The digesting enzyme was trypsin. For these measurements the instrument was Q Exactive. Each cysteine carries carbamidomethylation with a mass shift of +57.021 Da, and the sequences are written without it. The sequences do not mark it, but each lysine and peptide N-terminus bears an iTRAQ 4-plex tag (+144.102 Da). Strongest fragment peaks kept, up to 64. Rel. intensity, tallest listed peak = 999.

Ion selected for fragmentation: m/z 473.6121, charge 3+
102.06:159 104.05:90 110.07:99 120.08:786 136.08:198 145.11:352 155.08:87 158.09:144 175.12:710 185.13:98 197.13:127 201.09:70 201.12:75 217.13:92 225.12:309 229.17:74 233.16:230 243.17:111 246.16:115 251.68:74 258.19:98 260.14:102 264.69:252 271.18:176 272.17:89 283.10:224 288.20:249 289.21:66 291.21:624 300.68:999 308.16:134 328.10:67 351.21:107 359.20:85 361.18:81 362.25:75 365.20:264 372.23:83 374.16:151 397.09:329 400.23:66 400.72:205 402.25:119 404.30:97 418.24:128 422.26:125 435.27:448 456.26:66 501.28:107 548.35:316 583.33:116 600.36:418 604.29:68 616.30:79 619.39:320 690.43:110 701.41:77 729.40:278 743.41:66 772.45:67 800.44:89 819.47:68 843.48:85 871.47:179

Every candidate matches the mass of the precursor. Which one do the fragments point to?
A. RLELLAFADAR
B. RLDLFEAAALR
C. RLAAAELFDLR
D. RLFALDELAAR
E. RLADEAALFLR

Candidate E. Ion matches (b and y): 4 for A, 2 for B, 4 for C, 2 for D and 15 for E.

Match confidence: 99%
Explained peaks:
m/z 175.12: y1+ +R
m/z 288.20: y2+ +L
m/z 435.27: y3+ +F
m/z 548.35: y4+ +L
m/z 619.39: y5+ +A
m/z 690.43: y6+ +A
m/z 819.47: y7+ +E
m/z 243.17: b3++ +RLA
m/z 600.36: b4+ +D
m/z 300.68: b4++
m/z 729.40: b5+ +E
m/z 365.20: b5++
m/z 800.44: b6+ +A
m/z 400.72: b6++
m/z 871.47: b7+ +A
m/z 158.09: y1-NH3+
m/z 271.18: y2-NH3+
m/z 418.24: y3-NH3+
m/z 583.33: b4-NH3+
m/z 772.45: a6+
m/z 843.48: a7+
m/z 185.13: int LA
m/z 201.09: int EA
m/z 102.06: immonium E
m/z 120.08: immonium F
m/z 145.11: intact tag